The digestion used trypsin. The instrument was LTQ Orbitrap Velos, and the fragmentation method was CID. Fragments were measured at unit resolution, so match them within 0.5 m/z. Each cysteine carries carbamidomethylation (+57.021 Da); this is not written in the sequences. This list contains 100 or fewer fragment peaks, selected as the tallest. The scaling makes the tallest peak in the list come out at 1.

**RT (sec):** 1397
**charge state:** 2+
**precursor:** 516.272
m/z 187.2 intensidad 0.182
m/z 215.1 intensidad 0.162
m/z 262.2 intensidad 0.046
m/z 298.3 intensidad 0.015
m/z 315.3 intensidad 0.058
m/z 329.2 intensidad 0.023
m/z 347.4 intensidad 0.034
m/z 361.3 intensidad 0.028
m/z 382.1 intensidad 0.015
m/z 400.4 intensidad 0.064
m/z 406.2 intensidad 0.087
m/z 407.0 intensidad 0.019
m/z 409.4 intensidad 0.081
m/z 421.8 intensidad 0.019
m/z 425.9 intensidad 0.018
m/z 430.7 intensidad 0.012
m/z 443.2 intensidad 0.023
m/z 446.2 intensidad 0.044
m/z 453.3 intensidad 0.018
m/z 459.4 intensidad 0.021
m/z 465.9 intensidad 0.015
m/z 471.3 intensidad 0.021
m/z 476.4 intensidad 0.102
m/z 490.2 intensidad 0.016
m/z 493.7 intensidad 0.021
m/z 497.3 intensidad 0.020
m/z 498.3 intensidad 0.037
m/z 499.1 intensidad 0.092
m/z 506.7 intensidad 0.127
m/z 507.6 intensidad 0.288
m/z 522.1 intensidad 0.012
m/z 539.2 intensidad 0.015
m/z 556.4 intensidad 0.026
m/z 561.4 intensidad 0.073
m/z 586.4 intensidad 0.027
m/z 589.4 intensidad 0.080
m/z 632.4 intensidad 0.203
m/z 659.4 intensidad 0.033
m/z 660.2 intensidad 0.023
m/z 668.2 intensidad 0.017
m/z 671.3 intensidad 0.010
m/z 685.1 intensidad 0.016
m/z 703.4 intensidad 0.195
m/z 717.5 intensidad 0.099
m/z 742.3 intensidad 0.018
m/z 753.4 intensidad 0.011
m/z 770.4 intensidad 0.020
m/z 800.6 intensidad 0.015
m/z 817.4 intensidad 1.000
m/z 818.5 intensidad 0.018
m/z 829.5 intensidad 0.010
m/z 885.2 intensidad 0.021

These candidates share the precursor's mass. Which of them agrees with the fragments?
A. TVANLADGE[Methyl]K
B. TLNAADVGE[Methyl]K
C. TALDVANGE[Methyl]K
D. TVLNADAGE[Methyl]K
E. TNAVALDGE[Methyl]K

Select B (TLNAADVGE[Methyl]K).

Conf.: high
Annotated peaks: a2 (187.2), b2 (215.1), y3 (347.4), y8++ (409.4), y4 (446.2), b5 (471.3), precursor-H2O++ (507.6), y5 (561.4), b6 (586.4), y6 (632.4), y7 (703.4), y8 (817.4), y8 isotope (818.5)